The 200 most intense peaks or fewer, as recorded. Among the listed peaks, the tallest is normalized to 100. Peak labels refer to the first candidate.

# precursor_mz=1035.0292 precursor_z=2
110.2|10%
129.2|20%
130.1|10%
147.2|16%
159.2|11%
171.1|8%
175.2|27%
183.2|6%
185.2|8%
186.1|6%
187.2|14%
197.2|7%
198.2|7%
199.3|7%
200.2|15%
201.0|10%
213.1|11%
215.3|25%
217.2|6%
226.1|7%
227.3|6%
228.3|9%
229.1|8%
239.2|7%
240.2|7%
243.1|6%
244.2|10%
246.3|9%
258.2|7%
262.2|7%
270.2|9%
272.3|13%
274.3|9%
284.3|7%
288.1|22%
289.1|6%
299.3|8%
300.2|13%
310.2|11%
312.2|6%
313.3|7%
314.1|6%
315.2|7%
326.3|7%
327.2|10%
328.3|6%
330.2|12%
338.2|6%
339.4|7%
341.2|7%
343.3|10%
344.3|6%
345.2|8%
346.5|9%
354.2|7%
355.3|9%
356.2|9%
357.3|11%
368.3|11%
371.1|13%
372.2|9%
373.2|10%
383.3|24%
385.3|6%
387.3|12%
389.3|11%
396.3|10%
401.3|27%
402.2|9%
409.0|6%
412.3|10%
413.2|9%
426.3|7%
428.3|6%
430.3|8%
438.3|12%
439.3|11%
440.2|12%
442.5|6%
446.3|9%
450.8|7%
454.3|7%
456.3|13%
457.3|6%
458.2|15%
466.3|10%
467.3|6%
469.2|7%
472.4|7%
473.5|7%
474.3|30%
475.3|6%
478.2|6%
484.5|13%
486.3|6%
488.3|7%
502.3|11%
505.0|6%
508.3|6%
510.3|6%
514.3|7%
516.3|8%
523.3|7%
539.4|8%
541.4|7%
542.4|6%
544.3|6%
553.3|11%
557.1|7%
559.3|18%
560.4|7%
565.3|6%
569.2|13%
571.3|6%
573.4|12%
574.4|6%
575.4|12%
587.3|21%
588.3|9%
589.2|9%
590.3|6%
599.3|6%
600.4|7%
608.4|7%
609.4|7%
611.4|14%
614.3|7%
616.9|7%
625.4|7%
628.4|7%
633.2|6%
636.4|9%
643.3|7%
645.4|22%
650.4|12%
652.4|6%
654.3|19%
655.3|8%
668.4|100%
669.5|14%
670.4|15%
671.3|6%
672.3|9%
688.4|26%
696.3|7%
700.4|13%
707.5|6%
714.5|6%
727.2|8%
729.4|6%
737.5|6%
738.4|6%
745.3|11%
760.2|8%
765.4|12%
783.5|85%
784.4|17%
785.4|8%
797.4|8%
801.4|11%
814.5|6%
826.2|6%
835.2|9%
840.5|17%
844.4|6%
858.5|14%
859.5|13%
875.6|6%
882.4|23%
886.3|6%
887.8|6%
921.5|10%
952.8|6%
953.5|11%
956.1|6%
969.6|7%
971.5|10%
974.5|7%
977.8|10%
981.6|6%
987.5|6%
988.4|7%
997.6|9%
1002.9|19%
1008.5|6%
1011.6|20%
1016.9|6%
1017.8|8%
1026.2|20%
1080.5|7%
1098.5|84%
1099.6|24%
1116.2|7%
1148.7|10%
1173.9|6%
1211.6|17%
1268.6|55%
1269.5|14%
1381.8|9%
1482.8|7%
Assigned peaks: 110.2 immonium H, 159.2 a2, 175.2 y1, 187.2 b2, 272.3 a3, 274.3 y2, 300.2 b3, 373.2 a4, 383.3 b4-H2O, 387.3 y3, 401.3 b4, 402.2 b4 M+1, 430.3 a5, 440.2 b5-H2O, 456.3 y4-H2O, 458.2 b5, 474.3 y4, 475.3 y4 M+1, 559.3 a6, 587.3 b6, 588.3 b6 M+1, 611.4 y5, 650.4 y6-H2O, 668.4 y6, 669.5 y6 M+1, 670.4 b7-H2O, 671.3 b7-H2O M+1, 688.4 b7, 765.4 y7-H2O, 783.5 y7, 784.4 y7 M+1, 801.4 b8, 835.2 y16++, 858.5 b9, 882.4 y8, 953.5 b10-H2O, 971.5 b10, 1011.6 y9, 1026.2 precursor-H2O++, 1098.5 y10, 1099.6 y10 M+1, 1211.6 y11, 1268.6 y12, 1269.5 y12 M+1, 1381.8 y13, 1482.8 y14
Matches:
#1 ADITGETLGISEVN(+0.98)GHSLVR (99%)
Elemental formula: C87H145N25O33; Error: +0.1 ppm; Cleavages seen: 18 of 19; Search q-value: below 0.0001; Order not shown by the fragments: A1-D2

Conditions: The sample: organism: Salmonella enterica serovar Typhimurium; material: cells; medium: M9CA medium with glucose. Proteins were digested with trypsin. The instrument was Orbitrap Fusion Lumos. Fragment m/z values are accurate only to about 0.5.